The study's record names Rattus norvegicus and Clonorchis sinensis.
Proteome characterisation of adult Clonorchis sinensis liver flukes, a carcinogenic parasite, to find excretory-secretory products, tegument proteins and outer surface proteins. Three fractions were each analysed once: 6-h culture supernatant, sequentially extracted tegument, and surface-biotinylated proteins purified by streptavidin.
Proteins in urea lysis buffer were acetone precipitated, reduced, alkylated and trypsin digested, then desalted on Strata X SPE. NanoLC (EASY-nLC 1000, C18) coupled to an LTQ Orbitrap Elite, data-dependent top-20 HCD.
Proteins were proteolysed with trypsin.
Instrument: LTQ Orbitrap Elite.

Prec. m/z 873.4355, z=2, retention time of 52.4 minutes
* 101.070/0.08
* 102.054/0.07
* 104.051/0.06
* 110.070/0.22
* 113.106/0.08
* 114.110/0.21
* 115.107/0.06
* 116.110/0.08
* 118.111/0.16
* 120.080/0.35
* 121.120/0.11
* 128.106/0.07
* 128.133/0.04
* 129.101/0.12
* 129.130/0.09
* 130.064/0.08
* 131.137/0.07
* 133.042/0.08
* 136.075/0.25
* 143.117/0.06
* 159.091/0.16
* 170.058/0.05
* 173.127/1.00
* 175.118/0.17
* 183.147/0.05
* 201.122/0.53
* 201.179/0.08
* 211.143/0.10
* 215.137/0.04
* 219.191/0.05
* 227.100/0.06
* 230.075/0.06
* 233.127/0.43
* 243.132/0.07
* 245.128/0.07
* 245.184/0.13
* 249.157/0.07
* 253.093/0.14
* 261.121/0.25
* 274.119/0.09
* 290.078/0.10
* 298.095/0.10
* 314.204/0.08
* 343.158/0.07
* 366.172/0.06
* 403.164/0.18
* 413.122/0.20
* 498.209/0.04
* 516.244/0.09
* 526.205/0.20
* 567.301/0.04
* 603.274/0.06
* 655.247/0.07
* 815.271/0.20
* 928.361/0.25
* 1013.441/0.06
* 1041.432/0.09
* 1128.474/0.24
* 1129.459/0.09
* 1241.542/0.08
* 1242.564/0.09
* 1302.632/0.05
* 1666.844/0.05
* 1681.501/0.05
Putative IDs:
- TVLC[Carbamidomethyl]ELC[Carbamidomethyl]HDLPYIL, probability 99%
Modifications: carbamidomethylation on C4 and carbamidomethylation on C7
Chemical formula: C78H124N18O23S2
Mass error: +2.1 ppm
Backbone bonds with an ion: 7 of 13
Termini: one end was not made by the enzyme
Marked peaks: 245.184 -> y2 +IL, 201.122 -> b2 +TV, 314.204 -> b3 +L, 603.274 -> b5 +C[Carbamidomethyl]E, 1013.441 -> b8 +LC[Carbamidomethyl]H, 1128.474 -> b9 +D, 1241.542 -> b10 +L, 173.127 -> a2, 366.172 -> int. HDL, 403.164 -> int. LC[Carbamidomethyl]E, 413.122 -> int. C[Carbamidomethyl]HD, 516.244 -> int. LC[Carbamidomethyl]EL, 526.205 -> int. LC[Carbamidomethyl]HD, 102.054 -> immonium E, 110.070 -> immonium H, 133.042 -> immonium C(cam), 136.075 -> immonium Y